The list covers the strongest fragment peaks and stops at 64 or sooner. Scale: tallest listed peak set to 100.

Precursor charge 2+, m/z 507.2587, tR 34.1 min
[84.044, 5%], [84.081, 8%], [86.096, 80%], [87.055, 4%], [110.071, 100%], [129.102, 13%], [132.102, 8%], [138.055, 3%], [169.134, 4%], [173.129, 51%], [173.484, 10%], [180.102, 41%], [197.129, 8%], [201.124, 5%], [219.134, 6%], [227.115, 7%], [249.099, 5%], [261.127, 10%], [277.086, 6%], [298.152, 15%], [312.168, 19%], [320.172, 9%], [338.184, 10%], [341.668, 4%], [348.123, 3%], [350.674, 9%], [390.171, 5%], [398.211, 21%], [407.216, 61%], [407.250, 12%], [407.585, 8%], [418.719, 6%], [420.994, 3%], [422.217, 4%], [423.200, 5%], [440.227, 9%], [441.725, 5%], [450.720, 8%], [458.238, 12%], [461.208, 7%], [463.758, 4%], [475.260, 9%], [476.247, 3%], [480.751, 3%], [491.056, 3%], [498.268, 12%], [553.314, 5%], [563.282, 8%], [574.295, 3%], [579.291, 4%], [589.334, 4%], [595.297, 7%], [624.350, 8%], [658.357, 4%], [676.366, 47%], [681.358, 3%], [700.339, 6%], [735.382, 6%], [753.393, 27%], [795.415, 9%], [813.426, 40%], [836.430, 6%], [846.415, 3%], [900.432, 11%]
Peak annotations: y3 = 312.168 | y4 = 440.227 | y5 = 553.314 | y6 = 624.350 | y7 = 753.393 | y8 = 900.432 | y8++ = 450.720 | b2 = 261.127 | b3 = 390.171 | b4 = 461.208 | b5 = 574.295 | y4-H2O = 422.217 | y4-NH3 = 423.200 | y7-H2O = 735.382 | y8-CH4SO = 836.430 | y8-CH4SO++ = 418.719 | b2-CH4SO = 197.129 | prec-CH4SO++ = 475.260 | M[+15.9949]EA internal = 348.123 | immonium E-H2O = 84.044 | immonium L/I = 86.096 | immonium H = 110.071
Rank 1: IM[+15.9949]EAIQHGV, 0.99
Modifications: oxidation on M2 | Elemental formula: C43H72N12O14S | Monoisotopic mass: 1012.5012 Da | Backbone bonds with an ion: 6 of 8 | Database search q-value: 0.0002 | Protein match: UDP-glucuronosyltransferase 3A2 (UGT3A2, Q3SY77) | Species: Homo sapiens | Neutral mass: 1012.503 Da | Stretches of unproven order: H7-V9

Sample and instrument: Derived from Homo sapiens. A protease was not used on the sample before the peptides were measured. The mass spectrometer used was Orbitrap Fusion, with HCD as the fragmentation method.